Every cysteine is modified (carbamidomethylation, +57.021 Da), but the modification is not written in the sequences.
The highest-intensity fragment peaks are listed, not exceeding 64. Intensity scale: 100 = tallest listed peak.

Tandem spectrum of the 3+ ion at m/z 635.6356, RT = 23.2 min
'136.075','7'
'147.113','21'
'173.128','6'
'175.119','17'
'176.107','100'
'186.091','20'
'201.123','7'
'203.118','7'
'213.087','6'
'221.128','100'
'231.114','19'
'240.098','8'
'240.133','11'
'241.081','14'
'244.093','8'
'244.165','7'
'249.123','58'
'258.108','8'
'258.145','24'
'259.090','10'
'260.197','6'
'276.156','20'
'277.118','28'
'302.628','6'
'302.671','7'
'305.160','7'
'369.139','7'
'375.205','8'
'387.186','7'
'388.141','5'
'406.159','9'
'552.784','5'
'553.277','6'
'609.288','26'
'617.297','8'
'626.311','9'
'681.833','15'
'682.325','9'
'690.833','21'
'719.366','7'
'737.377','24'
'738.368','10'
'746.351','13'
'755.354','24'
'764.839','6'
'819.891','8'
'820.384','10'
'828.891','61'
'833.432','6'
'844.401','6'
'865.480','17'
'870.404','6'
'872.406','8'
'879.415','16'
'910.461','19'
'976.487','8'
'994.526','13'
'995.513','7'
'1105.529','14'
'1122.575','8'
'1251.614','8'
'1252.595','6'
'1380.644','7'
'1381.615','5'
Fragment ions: [(147.113, "y1+ +K"), (276.156, "y2+ +E"), (609.288, "y5+ +GFE"), (737.377, "y6+ +K"), (865.480, "y7+ +K"), (994.526, "y8+ +E"), (1122.575, "y9+ +Q"), (1251.614, "y10+ +E"), (626.311, "y10++"), (1380.644, "y11+ +E"), (690.833, "y11++"), (755.354, "y12++ +E"), (828.891, "y13++ +F"), (879.415, "y14++ +T"), (249.123, "b2+ +FT"), (258.145, "y2-H2O+"), (387.186, "y3-H2O+"), (719.366, "y6-H2O+"), (552.784, "y9-H2O++"), (553.277, "y9-NH3++"), (617.297, "y10-H2O++"), (681.833, "y11-H2O++"), (682.325, "y11-NH3++"), (746.351, "y12-H2O++"), (819.891, "y13-H2O++"), (820.384, "y13-NH3++"), (870.404, "y14-H2O++"), (231.114, "b2-H2O+"), (221.128, "a2+"), (240.098, "EQ-H2O internal"), (258.108, "EQ internal"), (277.118, "FE internal"), (406.159, "FEE internal")]
Candidates, best first:
  FTFEEEQEKKGFEEK, 99%
PTMs: none
Chemical formula: C86H125N19O30
Theoretical neutral mass: 1903.8840 Da
Precursor neutral mass: 1903.885 Da

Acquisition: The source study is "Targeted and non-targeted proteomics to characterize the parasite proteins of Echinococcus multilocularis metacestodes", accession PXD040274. The sample analysed here came from Echinococcus multilocularis. The peptides come from proteins digested with trypsin. Fragmentation was carried out by HCD.